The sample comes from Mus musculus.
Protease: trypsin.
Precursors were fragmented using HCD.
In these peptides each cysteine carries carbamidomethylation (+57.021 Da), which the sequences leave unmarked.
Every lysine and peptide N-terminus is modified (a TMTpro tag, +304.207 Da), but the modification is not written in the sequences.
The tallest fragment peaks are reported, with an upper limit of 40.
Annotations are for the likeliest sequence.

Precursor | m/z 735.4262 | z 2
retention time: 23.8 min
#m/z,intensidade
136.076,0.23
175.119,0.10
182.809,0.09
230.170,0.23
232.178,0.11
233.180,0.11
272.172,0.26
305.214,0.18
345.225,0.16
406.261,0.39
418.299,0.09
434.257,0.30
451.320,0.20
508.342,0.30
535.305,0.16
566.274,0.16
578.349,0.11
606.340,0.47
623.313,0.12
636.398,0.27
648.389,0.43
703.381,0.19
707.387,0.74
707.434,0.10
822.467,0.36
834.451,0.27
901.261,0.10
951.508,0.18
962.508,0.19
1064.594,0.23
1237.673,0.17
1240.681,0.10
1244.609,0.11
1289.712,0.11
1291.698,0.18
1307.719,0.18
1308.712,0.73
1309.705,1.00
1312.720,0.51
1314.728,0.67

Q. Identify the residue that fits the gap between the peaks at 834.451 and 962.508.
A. The match is glutamine (Q): gap 128.057, residue mass 128.059.

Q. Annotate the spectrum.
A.
* 648.389 = b3
* 406.261 = b1
* 822.467 = y5
* 508.342 = y2
* 834.451 = b5
* 636.398 = y3
* 1064.594 = y7
* 451.320 = y1
* 962.508 = b6
* 305.214 = cleaved tag
* 951.508 = y6

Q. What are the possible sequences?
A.
- TLEGEQGK 0.99

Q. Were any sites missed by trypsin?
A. It has none.

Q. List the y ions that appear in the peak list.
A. y1, y2, y3, y5, y6 and y7.

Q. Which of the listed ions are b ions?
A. b1, b3, b5 and b6.

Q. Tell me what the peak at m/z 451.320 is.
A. m/z 451.320 is identified as y1, representing the last residue (K), charge 1+.